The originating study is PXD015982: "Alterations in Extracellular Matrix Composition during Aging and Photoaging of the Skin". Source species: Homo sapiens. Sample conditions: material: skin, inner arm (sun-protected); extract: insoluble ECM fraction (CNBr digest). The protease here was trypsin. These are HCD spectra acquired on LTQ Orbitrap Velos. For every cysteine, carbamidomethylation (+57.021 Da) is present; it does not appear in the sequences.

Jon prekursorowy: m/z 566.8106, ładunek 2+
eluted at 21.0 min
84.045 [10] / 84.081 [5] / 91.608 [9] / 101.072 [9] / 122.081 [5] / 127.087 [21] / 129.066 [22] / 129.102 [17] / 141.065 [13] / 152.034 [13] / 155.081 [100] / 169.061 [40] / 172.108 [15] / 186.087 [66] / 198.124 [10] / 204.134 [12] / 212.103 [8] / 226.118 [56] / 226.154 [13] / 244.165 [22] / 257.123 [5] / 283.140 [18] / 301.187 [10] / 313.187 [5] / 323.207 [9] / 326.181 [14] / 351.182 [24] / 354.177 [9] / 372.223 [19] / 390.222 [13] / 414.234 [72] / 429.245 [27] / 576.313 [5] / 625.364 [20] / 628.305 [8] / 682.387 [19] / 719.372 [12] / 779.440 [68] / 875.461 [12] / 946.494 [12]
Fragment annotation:
  204.134 y2
  372.223 y4
  429.245 y5
  625.364 y7
  313.187 y7^2+
  682.387 y8
  779.440 y9
  390.222 y9^2+
  129.066 b2
  226.118 b3
  283.140 b4
  354.177 b5
  129.102 y1-H2O
  101.072 a2
  198.124 a3
  326.181 a5
  84.081 imm. K-NH3
Best hit: GAPGAPGPVGPAGK
Assignment confidence: 99%
Molecular formula: C50H81N15O15 | Error: +2.6 ppm | Explained intensity: 40% | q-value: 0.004 | Protein match: Collagen alpha-1(I) chain (COL1A1, P02452) | Location: 1049-1062 | Specificity: one end was not made by the enzyme